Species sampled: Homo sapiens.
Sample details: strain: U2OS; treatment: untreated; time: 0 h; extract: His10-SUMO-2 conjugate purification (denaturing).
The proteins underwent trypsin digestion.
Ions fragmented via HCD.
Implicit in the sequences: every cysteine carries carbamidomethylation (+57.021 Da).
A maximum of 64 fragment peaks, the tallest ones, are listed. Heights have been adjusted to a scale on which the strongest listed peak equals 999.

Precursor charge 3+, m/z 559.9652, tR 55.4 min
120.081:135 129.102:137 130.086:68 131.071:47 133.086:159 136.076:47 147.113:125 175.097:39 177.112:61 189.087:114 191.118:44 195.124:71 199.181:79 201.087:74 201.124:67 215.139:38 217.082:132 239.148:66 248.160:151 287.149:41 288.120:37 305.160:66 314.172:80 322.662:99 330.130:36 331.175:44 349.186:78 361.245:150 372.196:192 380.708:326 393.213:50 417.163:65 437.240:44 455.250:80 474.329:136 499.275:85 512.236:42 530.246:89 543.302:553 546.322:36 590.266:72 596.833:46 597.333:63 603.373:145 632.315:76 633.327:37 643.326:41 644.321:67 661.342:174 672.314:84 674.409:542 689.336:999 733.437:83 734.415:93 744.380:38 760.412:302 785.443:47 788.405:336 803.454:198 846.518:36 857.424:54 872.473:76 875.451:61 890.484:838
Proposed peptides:
#1 VDRFNGVSEAELLTK (99%)
Modifications: none
Formula: C73H120N20O25
Calculated mass: 1676.8733 Da
Intensity explained: 63%
Cleavages seen: 10 of 14
Protein match: G/T mismatch-specific thymine DNA glycosylase (TDG, Q13569)
Precursor neutral mass: 1676.874 Da
Order not fixed by the main ion series: V1-N5
Peak annotations: F immonium = 120.081; y1-H2O = 129.102; y1-NH3 = 130.086; y1 = 147.113; int. SE-CO = 189.087; int. EA = 201.087; int. LT = 215.139; int. SE = 217.082; y2 = 248.160; int. SEA = 288.120; int. AEL = 314.172; int. EAE = 330.130; y3 = 361.245; int. SEAE = 417.163; y4 = 474.329; y5 = 603.373; b5 = 632.315; a6 = 661.342; b6-NH3 = 672.314; y6 = 674.409; b6 = 689.336; a7 = 760.412; y7-H2O = 785.443; b7 = 788.405; y7 = 803.454; b8-H2O = 857.424; y8-H2O = 872.473; y8 = 890.484